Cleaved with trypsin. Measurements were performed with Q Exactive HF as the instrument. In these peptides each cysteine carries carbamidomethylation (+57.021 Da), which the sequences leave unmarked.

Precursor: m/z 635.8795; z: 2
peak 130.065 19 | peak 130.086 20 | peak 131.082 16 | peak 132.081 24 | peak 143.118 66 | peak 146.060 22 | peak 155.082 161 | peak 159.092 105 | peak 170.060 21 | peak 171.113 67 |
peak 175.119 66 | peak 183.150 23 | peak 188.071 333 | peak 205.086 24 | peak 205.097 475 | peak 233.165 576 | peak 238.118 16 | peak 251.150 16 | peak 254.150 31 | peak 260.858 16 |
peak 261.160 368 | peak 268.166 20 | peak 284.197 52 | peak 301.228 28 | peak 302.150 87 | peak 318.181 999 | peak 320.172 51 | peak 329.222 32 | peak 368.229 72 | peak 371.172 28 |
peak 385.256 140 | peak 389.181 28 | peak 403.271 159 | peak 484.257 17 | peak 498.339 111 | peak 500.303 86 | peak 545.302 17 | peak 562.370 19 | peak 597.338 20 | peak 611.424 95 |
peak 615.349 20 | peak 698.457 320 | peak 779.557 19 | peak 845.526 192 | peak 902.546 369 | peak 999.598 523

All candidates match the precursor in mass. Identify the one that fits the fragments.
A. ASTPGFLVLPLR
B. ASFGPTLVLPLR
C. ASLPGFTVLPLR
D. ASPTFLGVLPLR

Option: C; peptide: ASLPGFTVLPLR. Compare the matched b and y ions: 3 for A, 3 for B, 8 for C and 3 for D.

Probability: 99%
Peak labels: 175.119: y1, 385.256: y3, 498.339: y4, 698.457: y6, 845.526: y7, 902.546: y8, 999.598: y9, 500.303: y9^2, 368.229: y3-17, 254.150: b3-18, 131.082: a2, 268.166: int LPG, 302.150: int PGF, 615.349: int PGFTVL